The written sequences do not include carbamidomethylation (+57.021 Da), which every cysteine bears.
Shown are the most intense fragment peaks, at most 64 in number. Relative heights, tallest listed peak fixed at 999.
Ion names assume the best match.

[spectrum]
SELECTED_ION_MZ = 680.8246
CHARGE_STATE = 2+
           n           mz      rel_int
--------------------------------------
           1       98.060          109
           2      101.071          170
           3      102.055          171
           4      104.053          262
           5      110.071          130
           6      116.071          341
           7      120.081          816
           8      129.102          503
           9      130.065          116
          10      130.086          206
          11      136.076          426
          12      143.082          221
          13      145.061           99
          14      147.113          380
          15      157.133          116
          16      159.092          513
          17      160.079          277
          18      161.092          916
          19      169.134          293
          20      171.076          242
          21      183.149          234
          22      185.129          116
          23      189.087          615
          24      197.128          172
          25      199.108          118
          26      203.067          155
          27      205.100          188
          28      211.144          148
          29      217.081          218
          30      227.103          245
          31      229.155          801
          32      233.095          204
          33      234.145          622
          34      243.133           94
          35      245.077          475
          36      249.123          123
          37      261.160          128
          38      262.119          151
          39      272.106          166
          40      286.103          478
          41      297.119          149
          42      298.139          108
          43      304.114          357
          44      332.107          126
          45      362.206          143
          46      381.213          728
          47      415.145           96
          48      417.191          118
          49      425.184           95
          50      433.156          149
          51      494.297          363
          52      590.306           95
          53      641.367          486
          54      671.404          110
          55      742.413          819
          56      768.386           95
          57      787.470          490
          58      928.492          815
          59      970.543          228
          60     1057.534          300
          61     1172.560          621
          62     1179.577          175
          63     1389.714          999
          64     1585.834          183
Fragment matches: 161.092 (a2), 742.413 (y6), 120.081 (imm(F)), 928.492 (y7), 381.213 (y3), 234.145 (y2), 1172.560 (y9), 189.087 (b2), 159.092 (imm(W)), 129.102 (y1-H2O), 641.367 (y5), 286.103 (b3-H2O), 245.077 (int(DE)), 147.113 (y1), 494.297 (y4), 304.114 (b3), 1057.534 (y8), 171.076 (b2-H2O), 217.081 (int(DE-CO)), 130.086 (y1-NH3), 102.055 (imm(E)), 203.067 (int(SD)), 433.156 (b4), 362.206 (int(TFL)), 261.160 (int(FL)), 332.107 (int(SDE)), 249.123 (int(TF)), 415.145 (b4-H2O)
Match: TSDEWTFLFSK
ID confidence: confident
Theoretical neutral mass: 1359.6347 Da; Bond coverage: 9 of 10; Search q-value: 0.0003; Measured neutral mass: 1359.635 Da

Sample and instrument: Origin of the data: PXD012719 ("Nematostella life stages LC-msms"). Taxon: Nematostella vectensis. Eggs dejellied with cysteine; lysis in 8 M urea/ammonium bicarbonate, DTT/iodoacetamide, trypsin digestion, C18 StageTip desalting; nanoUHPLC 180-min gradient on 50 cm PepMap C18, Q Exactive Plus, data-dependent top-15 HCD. The peptides come from proteins digested with trypsin. Fragment m/z values are singly charged equivalents where a charge could be assigned, and as recorded otherwise.